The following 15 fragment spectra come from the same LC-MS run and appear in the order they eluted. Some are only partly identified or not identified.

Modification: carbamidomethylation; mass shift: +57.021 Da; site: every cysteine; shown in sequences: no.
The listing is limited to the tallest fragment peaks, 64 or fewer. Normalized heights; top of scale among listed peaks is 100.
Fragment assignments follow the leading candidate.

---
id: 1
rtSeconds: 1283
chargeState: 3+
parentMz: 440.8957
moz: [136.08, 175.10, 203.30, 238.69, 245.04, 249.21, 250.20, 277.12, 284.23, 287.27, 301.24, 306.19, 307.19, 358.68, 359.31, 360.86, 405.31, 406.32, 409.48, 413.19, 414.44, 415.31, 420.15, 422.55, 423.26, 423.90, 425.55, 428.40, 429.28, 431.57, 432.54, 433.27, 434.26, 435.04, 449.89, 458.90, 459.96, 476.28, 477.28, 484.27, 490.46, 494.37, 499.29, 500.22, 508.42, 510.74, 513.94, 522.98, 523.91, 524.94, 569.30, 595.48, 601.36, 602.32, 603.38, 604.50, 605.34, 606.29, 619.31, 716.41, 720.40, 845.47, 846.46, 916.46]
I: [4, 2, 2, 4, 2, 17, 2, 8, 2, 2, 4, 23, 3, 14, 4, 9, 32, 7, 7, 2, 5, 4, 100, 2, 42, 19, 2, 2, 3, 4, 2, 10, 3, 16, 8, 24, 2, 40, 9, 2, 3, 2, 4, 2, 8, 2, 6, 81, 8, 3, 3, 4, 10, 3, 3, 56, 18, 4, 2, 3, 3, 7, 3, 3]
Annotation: y1 +R (175.10), y2 +M (306.19), y4 +AV (476.28), y4++ (238.69), y6 +N[Deamidated]E (720.40), y6++ (360.86), y9++ +RPA (522.98), y10++ +Y (604.50), b2 +LY (277.12), b3 +R (433.27), b5 +PA (601.36), b5++ (301.24), b6 +N[Deamidated] (716.41), b6++ (358.68), b7 +E (845.47), b7++ (423.26), b8 +A (916.46), b8++ (458.90), b9++ +V (508.42), a2 (249.21), y3 or a3 (405.31), parent-H2O+++ (435.04), Y immonium (136.08), b3 isotope (434.26), y4 isotope (477.28), b5 isotope (602.32), b7 isotope (846.46)
Top candidate: LYRPAN[Deamidated]EAVMR, confident, 99%
Mods: deamidation on N6

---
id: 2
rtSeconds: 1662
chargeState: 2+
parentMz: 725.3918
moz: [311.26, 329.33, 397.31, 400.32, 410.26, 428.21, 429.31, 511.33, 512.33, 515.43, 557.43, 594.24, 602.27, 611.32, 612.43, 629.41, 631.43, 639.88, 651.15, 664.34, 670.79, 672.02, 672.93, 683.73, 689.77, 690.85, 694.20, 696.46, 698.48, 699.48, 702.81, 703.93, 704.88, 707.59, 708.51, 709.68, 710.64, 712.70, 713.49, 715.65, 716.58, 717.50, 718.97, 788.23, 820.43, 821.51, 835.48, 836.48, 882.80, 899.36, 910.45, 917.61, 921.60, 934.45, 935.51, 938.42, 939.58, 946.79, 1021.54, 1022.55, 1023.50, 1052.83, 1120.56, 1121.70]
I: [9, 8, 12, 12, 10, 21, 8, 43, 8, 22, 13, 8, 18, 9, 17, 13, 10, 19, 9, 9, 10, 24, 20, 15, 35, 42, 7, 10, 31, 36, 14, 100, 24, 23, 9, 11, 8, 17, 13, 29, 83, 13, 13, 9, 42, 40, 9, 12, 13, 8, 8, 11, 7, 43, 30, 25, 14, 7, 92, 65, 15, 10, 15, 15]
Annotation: y3 +SYK (397.31), y7 (820.43), y8 +N (934.45), y9 +S (1021.54), y10 +V (1120.56), y12++ +SA (639.88), y13++ +I (696.46), b4 (329.33), b5 +V (428.21), b7 +SN (629.41), b10 +PLV (938.42), b5-H2O (410.26), b7-H2O (611.32), b10-NH3 (921.60), a5 (400.32), y4 or y9++ (511.33), b5 isotope (429.31), y8 isotope (935.51), b10 isotope (939.58), y9 isotope (1022.55)
Top candidate: GISAVSNPLVNSYK via the M+1 peak, confident, 99%
Mods: none

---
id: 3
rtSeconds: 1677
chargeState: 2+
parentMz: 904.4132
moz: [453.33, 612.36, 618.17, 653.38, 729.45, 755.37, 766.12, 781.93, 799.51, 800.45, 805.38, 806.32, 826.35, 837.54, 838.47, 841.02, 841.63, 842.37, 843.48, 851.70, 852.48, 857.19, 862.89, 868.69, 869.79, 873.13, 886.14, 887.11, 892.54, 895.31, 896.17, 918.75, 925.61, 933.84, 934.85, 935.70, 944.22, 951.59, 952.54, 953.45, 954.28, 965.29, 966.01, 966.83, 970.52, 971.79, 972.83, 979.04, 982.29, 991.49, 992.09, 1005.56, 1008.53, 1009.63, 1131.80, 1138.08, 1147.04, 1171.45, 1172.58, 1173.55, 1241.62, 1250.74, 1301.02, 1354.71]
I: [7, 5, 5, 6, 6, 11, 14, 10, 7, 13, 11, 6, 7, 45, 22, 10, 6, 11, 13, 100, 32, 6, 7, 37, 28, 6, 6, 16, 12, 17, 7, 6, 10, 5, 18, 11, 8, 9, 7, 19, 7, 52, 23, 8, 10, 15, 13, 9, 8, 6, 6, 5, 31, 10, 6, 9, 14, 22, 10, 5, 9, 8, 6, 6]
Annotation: y3 +YDR (453.33), y5 +SL (653.38), y7 +PS (837.54), y8 +N (951.59), y9 +G (1008.53), y10 +Y (1171.45), y13++ +TEE (766.12), b6 (799.51), b8 +GN (970.52), b11 +PSS (1241.62), b12 +L (1354.71), y9-NH3 (991.49), b5-H2O (618.17), b8-NH3 (953.45), b8-NH3 isotope (954.28), y9 isotope (1009.63), y10 isotope (1172.58)
Top candidate: YLTEEYGNPSSLYDR via the M+1 peak, confident, 99%
Mods: none

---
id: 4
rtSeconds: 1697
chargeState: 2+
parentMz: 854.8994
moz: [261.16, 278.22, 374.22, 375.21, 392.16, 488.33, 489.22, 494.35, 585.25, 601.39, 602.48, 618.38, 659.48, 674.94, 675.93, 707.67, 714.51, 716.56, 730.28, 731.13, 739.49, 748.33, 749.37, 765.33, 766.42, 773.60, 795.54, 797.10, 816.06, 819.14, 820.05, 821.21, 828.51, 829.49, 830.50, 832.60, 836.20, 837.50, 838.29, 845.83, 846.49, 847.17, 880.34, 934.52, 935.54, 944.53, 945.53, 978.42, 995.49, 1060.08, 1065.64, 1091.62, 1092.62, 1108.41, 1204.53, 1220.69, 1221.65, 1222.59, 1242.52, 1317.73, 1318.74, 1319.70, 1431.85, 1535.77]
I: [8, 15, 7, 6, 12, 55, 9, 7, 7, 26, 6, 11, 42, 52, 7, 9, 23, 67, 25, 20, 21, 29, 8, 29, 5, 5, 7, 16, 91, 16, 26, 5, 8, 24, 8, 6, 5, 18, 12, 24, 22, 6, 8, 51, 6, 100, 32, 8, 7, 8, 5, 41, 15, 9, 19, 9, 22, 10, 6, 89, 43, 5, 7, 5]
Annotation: y4 (488.33), y5 +I (601.39), y6 +L (714.51), y7 +D (829.49), y8 +N[Deamidated] (944.53), y9 +F (1091.62), y10 +E (1220.69), y11 +P (1317.73), y11++ (659.48), y12 +N (1431.85), y12++ (716.56), y13++ +N (773.60), b2 +YN (278.22), b3 +N (392.16), b4 +P (489.22), b5 +E (618.38), b6 +F (765.33), b7 +N[Deamidated] (880.34), b8 +D (995.49), b9 +L (1108.41), b10 +I (1221.65), b2-NH3 (261.16), b6-NH3 (748.33), b8-NH3 (978.42), b10-NH3 (1204.53), parent-H2O++ (845.83), y5 isotope (602.48), b6-NH3 isotope (749.37), b6 isotope (766.42), y7 isotope (830.50), y8 isotope (945.53), y9 isotope (1092.62), b10 isotope (1222.59), y11 isotope (1318.74)
Top candidate: YNNPEFN[Deamidated]DLINQAR, confident, 99%
Mods: deamidation on N7

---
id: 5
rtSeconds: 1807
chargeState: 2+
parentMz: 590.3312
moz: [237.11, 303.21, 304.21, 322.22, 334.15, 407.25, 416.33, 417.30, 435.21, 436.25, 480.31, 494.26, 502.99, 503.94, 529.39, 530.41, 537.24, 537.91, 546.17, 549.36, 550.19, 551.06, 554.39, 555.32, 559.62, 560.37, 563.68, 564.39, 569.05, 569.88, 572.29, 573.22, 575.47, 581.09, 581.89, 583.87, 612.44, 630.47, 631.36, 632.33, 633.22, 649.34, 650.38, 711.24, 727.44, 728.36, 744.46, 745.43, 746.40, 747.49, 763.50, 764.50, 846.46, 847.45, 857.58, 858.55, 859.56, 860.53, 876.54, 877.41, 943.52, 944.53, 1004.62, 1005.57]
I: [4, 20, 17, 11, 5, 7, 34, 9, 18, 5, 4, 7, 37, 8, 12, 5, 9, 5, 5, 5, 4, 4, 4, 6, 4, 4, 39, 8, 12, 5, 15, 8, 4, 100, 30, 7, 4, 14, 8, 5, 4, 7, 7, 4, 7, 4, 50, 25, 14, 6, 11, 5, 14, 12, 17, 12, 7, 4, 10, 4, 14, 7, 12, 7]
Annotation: y2 +QR (303.21), y3 +I (416.33), y4 +L (529.39), y5 +T (630.47), y6 +N (744.46), y7 +I (857.58), y8++ +F (502.99), b3 +SSF (322.22), b4 +I (435.21), b5 +N (549.36), b6 +T (650.38), b7 +L (763.50), b8 +I (876.54), y5-H2O (612.44), y6-NH3 (727.44), a4 (407.25), y8 or b9 (1004.62), parent-H2O++ (581.09), b4 isotope (436.25), y4 isotope (530.41), b7 isotope (764.50), b8 isotope (877.41)
Top candidate: SSFINTLIQR via the M+1 peak, confident, 99%
Mods: none

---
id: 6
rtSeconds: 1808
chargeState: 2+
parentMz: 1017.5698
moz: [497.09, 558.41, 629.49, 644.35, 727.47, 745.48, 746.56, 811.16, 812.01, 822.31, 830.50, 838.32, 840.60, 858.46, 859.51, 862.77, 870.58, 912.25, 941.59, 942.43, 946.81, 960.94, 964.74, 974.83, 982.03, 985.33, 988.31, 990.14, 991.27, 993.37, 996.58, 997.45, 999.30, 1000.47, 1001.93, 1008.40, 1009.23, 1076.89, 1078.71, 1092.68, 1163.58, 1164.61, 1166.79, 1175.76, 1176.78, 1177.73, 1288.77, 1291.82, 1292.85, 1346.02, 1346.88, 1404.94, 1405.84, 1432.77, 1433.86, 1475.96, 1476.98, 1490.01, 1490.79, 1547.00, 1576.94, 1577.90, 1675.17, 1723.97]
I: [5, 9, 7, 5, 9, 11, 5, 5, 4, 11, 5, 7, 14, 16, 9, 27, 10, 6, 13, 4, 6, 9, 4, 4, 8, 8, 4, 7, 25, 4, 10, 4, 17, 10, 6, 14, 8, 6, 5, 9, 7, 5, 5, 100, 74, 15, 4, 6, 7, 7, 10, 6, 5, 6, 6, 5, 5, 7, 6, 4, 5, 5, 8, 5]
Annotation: y5 (558.41), y6 +A (629.49), y8 +QL (870.58), y9 +A (941.59), y10 +H (1078.71), y11 +P (1175.76), y12 +L (1288.77), y15 +GSG (1490.01), y16 +S (1576.94), y17 +F (1723.97), y17++ (862.77), y18++ +V (912.25), y19++ +P (960.94), b8 (745.48), b9 +L (858.46), b11 +PH (1092.68), b12 +A (1163.58), b13 +Q (1291.82), b14 +L (1404.94), b15 +A (1475.96), b16 +A (1547.00), b8-H2O (727.47), b9-H2O (840.60), a9 (830.50), parent-H2O++ (1008.40), b8 isotope (746.56), b9 isotope (859.51), y9 isotope (942.43), b12 isotope (1164.61), y11 isotope (1176.78), b14 isotope (1405.84), b15 isotope (1476.98), y16 isotope (1577.90)
Top candidate: LPVFSGSGLPHAQLAAQIAR via the M+1 peak, confident, 99%
Mods: none

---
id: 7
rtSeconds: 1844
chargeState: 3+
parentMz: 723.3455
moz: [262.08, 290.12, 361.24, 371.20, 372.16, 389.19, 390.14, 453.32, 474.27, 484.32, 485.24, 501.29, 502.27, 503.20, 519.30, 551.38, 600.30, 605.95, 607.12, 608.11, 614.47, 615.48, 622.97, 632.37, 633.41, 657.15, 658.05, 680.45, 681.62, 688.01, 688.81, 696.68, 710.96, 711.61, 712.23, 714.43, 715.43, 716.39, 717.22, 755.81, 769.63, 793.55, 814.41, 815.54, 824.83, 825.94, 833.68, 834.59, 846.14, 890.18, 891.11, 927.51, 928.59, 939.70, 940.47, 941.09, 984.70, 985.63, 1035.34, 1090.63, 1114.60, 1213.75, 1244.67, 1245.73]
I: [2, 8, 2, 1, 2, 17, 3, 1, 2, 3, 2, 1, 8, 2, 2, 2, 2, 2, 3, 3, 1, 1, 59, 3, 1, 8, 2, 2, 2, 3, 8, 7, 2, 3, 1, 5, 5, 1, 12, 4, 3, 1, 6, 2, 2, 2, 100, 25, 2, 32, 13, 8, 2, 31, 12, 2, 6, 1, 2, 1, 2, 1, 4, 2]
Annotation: y9++ (605.95), y13++ (833.68), y14++ +I (890.18), y15++ +V (939.70), b2 +CE (290.12), b3 +V (389.19), b4 +I (502.27), b11++ (688.01), b4-H2O (484.32), a4 (474.27), a7 (814.41), parent-H2O+++ (717.22), b3 isotope (390.14), b4 isotope (503.20)
Top candidate: CEVIPENDCAWIEIYKK via the M+1 peak, fairly confident, 90%
Mods: only the fixed ones

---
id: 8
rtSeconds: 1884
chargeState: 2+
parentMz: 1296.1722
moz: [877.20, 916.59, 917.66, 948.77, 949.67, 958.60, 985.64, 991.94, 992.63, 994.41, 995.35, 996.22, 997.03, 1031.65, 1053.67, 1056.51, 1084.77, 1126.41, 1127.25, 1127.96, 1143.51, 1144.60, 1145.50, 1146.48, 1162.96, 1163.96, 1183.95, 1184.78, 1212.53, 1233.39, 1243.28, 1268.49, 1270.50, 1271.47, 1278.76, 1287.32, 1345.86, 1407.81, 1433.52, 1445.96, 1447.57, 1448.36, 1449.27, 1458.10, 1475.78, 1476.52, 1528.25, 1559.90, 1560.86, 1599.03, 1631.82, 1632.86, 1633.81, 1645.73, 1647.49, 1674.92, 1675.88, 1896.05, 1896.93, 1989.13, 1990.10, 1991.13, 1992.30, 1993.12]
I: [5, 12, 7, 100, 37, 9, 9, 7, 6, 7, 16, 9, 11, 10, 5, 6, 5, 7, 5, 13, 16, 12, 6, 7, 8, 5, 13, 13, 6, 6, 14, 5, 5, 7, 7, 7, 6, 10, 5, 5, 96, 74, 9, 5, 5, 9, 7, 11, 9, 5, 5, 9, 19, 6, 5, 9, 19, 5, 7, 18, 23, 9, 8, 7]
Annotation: y9 (916.59), y10 +D (1031.65), y13 +FND (1407.81), b9 (985.64), b10 +V (1084.77), b11 +V (1183.95), b14 +FND (1559.90), b15 +D (1674.92), y19-NH3 (1989.13), y9 isotope (917.66), b14 isotope (1560.86), y19-NH3 isotope (1990.10)
Top candidate: RLSEVLGTEVVFNDDGEVVGQVTK via the M+1 peak, leaning, 75%

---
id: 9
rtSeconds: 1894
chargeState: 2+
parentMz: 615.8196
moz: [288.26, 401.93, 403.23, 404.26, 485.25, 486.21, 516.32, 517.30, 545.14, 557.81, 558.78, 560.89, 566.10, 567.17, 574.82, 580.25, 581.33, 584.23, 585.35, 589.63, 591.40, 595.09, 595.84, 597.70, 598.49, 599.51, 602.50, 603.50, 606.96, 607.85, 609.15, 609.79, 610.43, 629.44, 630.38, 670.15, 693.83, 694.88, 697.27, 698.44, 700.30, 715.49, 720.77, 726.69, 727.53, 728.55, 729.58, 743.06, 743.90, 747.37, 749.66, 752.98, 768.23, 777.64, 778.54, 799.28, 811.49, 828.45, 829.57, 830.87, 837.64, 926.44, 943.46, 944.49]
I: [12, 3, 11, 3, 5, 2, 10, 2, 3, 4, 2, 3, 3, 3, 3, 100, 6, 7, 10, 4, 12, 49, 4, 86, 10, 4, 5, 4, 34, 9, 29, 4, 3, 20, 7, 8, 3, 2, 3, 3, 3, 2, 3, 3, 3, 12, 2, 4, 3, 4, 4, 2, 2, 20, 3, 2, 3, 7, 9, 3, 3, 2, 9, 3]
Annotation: y2 +IR (288.26), y3 +D (403.23), y4 +L (516.32), y5 +L (629.44), y6 +V (728.55), y7 +T (829.57), b7 (715.49), b8 +L (828.45), b9 +D (943.46), b5-H2O (485.25), b6-H2O (584.23), b6-NH3 (585.35), b7-H2O (697.27), b9-NH3 (926.44), parent-H2O++ (606.96), y3 isotope (404.26), y4 isotope (517.30), y5 isotope (630.38), y6 isotope (729.58)
Top candidate: NDGN[Deamidated]TVLLDIR, fairly confident, 95% / N[Deamidated]DGNTVLLDIR, doubtful, 5%
The fragments leave the site open.
Mods: deamidation on N4

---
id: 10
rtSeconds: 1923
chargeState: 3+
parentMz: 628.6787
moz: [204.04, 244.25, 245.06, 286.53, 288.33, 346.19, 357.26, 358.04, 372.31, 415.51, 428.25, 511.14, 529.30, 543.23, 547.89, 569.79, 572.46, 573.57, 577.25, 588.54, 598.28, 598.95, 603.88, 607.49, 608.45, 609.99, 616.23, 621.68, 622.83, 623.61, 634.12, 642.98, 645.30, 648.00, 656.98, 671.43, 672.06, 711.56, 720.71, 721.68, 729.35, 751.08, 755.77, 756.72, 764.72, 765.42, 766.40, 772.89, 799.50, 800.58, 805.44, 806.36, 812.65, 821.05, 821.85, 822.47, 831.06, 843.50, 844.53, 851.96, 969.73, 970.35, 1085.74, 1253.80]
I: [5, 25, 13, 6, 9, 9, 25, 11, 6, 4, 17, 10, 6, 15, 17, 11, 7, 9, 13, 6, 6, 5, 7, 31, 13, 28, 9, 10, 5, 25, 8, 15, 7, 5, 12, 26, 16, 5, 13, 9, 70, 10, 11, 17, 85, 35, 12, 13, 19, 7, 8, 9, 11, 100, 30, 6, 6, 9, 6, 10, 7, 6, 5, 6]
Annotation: y5 (572.46), y10 (1085.74), y12++ +AK (642.98), y14++ +N[Deamidated]G (729.35), y15++ +A (764.72), y16++ +L (821.05), y17+++ +W (609.99), b2 +GW (244.25), b3 +L (357.26), b4 +A (428.25), b5 +N[Deamidated] (543.23), b8 +GAK (799.50), b13++ (656.98), b15++ +QA (756.72), y12-H2O++ (634.12), b13-H2O++ (648.00), y16+++ or b11-H2O++ (547.89), y11++ or b12++ (607.49), y6 or b7 (671.43), b8 isotope (800.58)
Top candidate: GWLAN[Deamidated]GAKPTDTVQALLK, leaning, 75%

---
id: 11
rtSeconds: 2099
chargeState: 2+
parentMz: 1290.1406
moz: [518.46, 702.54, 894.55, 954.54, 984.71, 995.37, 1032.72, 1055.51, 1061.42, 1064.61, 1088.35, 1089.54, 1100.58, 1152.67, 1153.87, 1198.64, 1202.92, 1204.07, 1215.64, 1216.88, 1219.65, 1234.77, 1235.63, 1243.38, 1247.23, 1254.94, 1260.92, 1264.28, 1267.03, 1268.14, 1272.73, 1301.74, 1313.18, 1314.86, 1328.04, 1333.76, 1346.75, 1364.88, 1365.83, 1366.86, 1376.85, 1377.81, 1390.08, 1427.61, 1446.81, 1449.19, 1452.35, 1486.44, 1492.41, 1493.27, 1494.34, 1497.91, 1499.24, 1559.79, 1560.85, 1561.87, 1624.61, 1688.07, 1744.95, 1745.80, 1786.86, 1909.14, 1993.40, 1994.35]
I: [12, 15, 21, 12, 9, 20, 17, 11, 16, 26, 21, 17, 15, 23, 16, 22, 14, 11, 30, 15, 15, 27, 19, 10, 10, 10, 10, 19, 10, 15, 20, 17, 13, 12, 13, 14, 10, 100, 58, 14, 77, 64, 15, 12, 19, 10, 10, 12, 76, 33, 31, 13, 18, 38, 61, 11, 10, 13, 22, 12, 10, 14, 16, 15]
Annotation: y5 (518.46), y9 (894.55), y11 +GI (1064.61), y13 +GL (1234.77), y14 +V (1333.76), y16 +PE (1559.79), y17 +Q (1688.07), y18 +G (1744.95), y21++ +ATF (1032.72), b18 (1786.86), b11-NH3 (1100.58), b15-H2O (1497.91), y13 isotope (1235.63), y18 isotope (1745.80)
Top candidate: LASEN[Deamidated]ATFGQPEVGLGITAGFGGTQR, tentative, 55% / LASENATFGQ[Deamidated]PEVGLGITAGFGGTQR, doubtful, 10%
The fragments leave the site open.

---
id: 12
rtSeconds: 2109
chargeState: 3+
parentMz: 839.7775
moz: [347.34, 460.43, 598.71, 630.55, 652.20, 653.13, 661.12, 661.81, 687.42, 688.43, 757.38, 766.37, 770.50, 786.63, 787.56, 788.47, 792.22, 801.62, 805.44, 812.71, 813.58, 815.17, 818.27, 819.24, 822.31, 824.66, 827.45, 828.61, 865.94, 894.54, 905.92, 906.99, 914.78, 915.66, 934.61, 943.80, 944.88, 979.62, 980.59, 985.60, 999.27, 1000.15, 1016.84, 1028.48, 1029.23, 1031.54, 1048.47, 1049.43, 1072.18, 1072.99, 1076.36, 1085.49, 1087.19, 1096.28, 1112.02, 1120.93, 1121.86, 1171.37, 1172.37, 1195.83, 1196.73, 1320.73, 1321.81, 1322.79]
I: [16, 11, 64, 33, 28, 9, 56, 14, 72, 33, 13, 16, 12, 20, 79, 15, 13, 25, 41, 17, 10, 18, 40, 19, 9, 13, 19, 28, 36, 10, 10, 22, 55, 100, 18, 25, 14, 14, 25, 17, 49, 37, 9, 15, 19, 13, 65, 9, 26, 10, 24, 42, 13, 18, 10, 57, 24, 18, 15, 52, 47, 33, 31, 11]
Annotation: y3 +ATR (347.34), y4 +L (460.43), y6 +GL (630.55), y7 +G (687.42), y8 +V (786.63), y9 +Q (914.78), y10 +A (985.60), y12 +PL (1195.83), y12++ (598.71), b12 (1320.73), b12++ (661.12), b14++ +PL (766.37), b15++ +A (801.62), b18++ +QVG (943.80), b21++ +GLL (1085.49), b22++ +A (1120.93), b23++ +T (1171.37), b18-H2O++ (934.61), b21-H2O++ (1076.36), y7 isotope (688.43), y12 isotope (1196.73), b12 isotope (1321.81)
Top candidate: MGYTTGHFPQSLPLAQVGGLLATR via the M+2 peak, leaning, 65% / MGYTTGHFPQ[Deamidated]SLPLAQVGGLLATR via the M+1 peak, doubtful, 25%
The extra dalton could be deamidation or an isotope peak.

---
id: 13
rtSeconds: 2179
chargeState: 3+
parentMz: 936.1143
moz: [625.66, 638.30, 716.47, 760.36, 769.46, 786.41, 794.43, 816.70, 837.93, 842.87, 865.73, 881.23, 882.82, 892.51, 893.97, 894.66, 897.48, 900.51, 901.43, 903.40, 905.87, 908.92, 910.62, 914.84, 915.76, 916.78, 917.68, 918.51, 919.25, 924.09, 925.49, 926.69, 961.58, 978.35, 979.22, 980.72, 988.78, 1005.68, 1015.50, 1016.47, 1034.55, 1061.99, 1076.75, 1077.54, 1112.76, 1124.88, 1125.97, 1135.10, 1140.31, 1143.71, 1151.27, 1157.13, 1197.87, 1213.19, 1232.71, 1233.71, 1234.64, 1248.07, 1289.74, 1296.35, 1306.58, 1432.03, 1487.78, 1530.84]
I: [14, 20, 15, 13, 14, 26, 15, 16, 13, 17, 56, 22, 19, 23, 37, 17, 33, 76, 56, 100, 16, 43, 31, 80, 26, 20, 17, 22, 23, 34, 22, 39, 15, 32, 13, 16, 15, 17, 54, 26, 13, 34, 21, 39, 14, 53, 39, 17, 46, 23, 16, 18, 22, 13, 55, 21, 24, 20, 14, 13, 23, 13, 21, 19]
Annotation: y7 (918.51), y8 +P (1015.50), y10 +GA (1143.71), y16++ (865.73), y17++ +V (914.84), y18++ +M (980.72), y19++ +Y (1061.99), y21++ +GV (1140.31), y22++ +N[Deamidated] (1197.87), y23++ +T (1248.07), y25+++ +PD (903.40), b9 (978.35), b10 +V (1077.54), b9 isotope (979.22), y8 isotope (1016.47)
Top candidate: VPDTN[Deamidated]GVYMVPAFTGLGAPHWDAYAR, fairly confident, 85%
Mods: deamidation on N5

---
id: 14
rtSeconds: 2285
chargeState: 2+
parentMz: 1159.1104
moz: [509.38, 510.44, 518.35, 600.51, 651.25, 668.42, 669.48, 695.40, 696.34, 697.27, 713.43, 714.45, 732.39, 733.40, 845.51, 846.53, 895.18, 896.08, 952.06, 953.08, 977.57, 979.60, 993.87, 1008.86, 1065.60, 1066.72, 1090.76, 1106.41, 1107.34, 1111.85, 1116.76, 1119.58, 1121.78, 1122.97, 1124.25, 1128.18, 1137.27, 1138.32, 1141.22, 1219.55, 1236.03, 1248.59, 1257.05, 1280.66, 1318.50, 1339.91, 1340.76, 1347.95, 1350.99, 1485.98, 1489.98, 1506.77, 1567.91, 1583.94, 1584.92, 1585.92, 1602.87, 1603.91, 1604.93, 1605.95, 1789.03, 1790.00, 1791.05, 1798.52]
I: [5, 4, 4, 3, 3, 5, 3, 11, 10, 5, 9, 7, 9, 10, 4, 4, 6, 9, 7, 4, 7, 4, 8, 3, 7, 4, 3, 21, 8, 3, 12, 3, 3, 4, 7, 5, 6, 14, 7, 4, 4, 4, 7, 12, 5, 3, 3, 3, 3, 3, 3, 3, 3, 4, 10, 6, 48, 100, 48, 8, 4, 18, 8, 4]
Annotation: y5 (518.35), y7 +TL (732.39), y8 +I (845.51), y14 (1506.77), y15 +P (1603.91), y16 +W (1790.00), y17++ +L (952.06), y19++ +IN (1065.60), b6 (713.43), b12 (1340.76), b14 +MI (1584.92), y20-H2O++ (1106.41), b5-H2O (509.38), b6-H2O (695.40), b14-NH3 (1567.91), y15 isotope (1604.93), y16 isotope (1791.05)
Top candidate: SVINLWPSSN[Deamidated]QIMITLGAQDK via the M+1 peak, leaning, 65% / SVINLWPSSNQ[Deamidated]IMITLGAQDK via the M+1 peak, doubtful, 15% / SVINLWPSSNQIMITLGAQDK via the M+2 peak, doubtful, 5%
The extra dalton could be deamidation or an isotope peak.

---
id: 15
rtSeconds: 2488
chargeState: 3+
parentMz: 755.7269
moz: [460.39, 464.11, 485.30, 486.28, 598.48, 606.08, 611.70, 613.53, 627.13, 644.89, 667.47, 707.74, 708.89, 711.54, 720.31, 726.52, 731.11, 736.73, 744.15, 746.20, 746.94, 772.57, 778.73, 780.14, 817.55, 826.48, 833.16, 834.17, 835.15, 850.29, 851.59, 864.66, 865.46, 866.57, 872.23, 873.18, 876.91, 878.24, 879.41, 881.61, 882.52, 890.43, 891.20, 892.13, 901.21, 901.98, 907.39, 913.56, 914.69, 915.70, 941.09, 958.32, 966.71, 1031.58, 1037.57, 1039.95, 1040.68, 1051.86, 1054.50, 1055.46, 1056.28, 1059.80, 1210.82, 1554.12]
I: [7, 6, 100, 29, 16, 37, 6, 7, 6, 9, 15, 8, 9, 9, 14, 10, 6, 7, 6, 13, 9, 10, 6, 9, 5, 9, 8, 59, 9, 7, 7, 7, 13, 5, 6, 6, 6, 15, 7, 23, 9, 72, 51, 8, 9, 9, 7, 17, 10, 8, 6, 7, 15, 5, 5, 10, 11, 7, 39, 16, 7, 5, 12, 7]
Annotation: y4 (485.30), y5 +I (598.48), y6 +I (711.54), y7 +D (826.48), y8 +S (913.56), y11 +PSL (1210.82), y11++ (606.08), y14++ +EGF (772.57), y17++ +GTV (901.21), y18++ +M (966.71), y19++ +F (1039.95), b4 (464.11), b8 (850.29), b9 +G (907.39), b10 +F (1054.50), b14++ (720.31), b16++ +DI (834.17), b17++ +I (890.43), b20++ +PQL (1059.80), b13-H2O++ (667.47), b17-H2O++ (881.61), y4 isotope (486.28), y8 isotope (914.69), b10 isotope (1055.46)
Top candidate: NAFMGTVEGFPSLSDIIPQLK via the M+1 peak, confident, 99%
Mods: none

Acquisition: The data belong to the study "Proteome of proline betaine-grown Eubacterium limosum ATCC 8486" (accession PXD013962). organism=Eubacterium limosum. Sample conditions: strain: ATCC 8486; material: cells; medium: defined medium with 50 mM proline betaine; treatment: growth substrate proline betaine. Cleavage enzyme: trypsin. The mass spectrometer was Orbitrap Fusion. Fragment masses are of low resolution, good to about 0.5 m/z.